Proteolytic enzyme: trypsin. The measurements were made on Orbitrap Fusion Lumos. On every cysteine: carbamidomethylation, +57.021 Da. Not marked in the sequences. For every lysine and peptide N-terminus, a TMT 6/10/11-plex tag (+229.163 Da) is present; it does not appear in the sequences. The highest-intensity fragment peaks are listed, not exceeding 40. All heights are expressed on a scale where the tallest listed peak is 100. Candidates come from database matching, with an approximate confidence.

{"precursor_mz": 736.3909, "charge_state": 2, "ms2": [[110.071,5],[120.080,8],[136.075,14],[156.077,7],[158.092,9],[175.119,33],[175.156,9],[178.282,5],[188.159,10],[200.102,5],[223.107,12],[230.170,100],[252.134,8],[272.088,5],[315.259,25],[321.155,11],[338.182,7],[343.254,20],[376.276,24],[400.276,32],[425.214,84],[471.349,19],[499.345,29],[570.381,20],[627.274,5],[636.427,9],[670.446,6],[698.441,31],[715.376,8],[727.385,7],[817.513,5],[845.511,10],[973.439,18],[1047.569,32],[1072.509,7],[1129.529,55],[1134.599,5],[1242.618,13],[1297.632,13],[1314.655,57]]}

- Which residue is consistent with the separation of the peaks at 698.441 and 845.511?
  The gap equals 147.070 and corresponds to phenylalanine (F), which has a residue mass of 147.068.

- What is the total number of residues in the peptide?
  11 residues.

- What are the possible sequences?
  IGVAQFSDSYR
Certainty: 99%

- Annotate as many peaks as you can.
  [(230.170, "tag ion"), (425.214, "y3"), (1129.529, "y10"), (175.119, "y1"), (1047.569, "b8"), (400.276, "b2"), (698.441, "b5"), (499.345, "b3"), (315.259, "a1"), (570.381, "b4"), (343.254, "b1"), (471.349, "a3"), (973.439, "y8"), (136.075, "imm(Y)"), (321.155, "y2-NH3"), (845.511, "b6"), (158.092, "y1-NH3"), (120.080, "imm(F)"), (727.385, "precursor-H2O++"), (1072.509, "y9"), (338.182, "y2"), (670.446, "a5"), (200.102, "internal AQ"), (1134.599, "b9"), (817.513, "a6"), (627.274, "y5")]

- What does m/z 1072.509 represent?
  The peak at m/z 1072.509 is assigned to y9, which represents the last 9 residues (VAQFSDSYR), charge 1+.

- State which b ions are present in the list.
  b1, b2, b3, b4, b5, b6, b8 and b9.